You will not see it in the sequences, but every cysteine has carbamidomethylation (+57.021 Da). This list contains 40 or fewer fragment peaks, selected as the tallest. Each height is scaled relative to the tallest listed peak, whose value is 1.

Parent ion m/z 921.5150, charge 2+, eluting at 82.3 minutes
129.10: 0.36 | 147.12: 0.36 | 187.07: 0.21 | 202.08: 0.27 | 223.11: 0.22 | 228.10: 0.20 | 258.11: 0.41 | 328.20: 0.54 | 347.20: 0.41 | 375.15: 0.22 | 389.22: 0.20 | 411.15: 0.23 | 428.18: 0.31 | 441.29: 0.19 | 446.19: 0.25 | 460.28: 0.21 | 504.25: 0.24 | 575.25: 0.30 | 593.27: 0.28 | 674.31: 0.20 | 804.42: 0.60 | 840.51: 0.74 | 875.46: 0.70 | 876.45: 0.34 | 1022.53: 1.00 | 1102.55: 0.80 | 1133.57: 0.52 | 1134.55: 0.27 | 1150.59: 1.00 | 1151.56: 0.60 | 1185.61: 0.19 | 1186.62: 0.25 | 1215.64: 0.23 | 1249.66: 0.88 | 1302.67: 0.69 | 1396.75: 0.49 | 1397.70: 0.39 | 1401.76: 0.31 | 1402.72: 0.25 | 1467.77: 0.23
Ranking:
#1 GVK[+43.0058]LVSIGAEEIVDGNAK: uncertain, 40%
Annotation:
- a2, 129.10
- y1, 147.12
- b3, 328.20
- y4, 389.22
- b4, 441.29
- y5, 504.25
- b16-17^2, 804.42
- y11, 1102.55
- y12, 1215.64
- y13, 1302.67
- y14, 1401.76

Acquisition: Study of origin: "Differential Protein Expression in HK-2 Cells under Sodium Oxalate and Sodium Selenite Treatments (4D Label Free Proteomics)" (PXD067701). The sample derives from Homo sapiens. Urea lysis, FASP trypsin digestion; nanoLC (EASY nLC 1200, 30 cm C18, 150 min gradient) on Q Exactive HF-X, data-dependent acquisition, HCD top 60. Proteins were cut into peptides with trypsin. The fragmentation method was HCD.